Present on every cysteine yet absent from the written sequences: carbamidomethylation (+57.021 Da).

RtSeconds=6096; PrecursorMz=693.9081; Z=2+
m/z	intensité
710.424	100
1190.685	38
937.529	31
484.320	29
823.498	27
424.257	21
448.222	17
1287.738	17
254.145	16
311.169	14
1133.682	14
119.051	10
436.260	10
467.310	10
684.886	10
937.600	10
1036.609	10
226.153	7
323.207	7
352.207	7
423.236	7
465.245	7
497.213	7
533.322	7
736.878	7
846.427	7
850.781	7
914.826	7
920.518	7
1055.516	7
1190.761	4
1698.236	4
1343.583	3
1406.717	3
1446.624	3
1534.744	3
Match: VPGPVNIPEPVIR (99%)
Modified residues: none; Precursor mass error: -1.0 ppm; Share of listed intensity explained: 70%; Bonds covered: 8 of 12; Measured neutral mass: 1385.802 Da; Cleavage: one end was not made by the enzyme
Matched peaks:
226.153 → a3
254.145 → b3
311.169 → internal PVN
424.257 → internal PVNI
465.245 → internal PGPVN
484.320 → y4
684.886 → p-H2O(2+)
710.424 → y6
823.498 → y7
920.518 → y8-NH3
937.529 → y8
1036.609 → y9
1133.682 → y10
1190.685 → y11
1287.738 → y12

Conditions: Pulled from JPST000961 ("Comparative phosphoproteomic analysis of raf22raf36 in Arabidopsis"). The biological material was derived from Arabidopsis thaliana. The study examines how the Raf-like kinases Raf36 and Raf22, which act downstream of SnRK2 kinases, shape abscisic acid (ABA) signalling in Arabidopsis. Phosphoproteomes of wild-type and raf22raf36-1 double mutant plants were compared to find proteins phosphorylated downstream of these kinases. The protease here was trypsin. Data were collected on TripleTOF 5600.